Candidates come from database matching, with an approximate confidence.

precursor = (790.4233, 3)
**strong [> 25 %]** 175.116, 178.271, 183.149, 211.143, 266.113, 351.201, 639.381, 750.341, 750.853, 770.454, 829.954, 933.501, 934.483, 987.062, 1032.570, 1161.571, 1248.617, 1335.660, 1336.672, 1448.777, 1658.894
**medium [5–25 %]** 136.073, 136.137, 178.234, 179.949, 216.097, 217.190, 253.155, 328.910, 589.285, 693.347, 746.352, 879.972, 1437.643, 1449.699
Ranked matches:
- EGPLSQVPILSSEVYMTHIIR	very likely
Modifications: none
Chemical formula: C106H173N27O32S
Monoisotopic mass: 2368.2461 Da
Mass error: +0.8 ppm
Share of listed intensity explained: 56%
Bonds covered: 8 of 20
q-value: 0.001
Residues the ladder does not order: E1-V7, P8-I9, S12-E13, Y15-M16, T17-I20
Fragment annotation: 136.073: imm(Y), 175.116: y1, 183.149: PL-CO internal, 211.143: PL internal, 216.097: SQ internal, 266.113: b3-H2O, 639.381: y5, 693.347: b7-H2O, 829.954: y14 2+, 933.501: y7, 1032.570: y8, 1248.617: y10, 1335.660: y11, 1336.672: y11 M+1, 1448.777: y12, 1658.894: y14

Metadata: Sample conditions: organism: Saccharomyces cerevisiae. Enzyme: trypsin. Acquired with HCD fragmentation.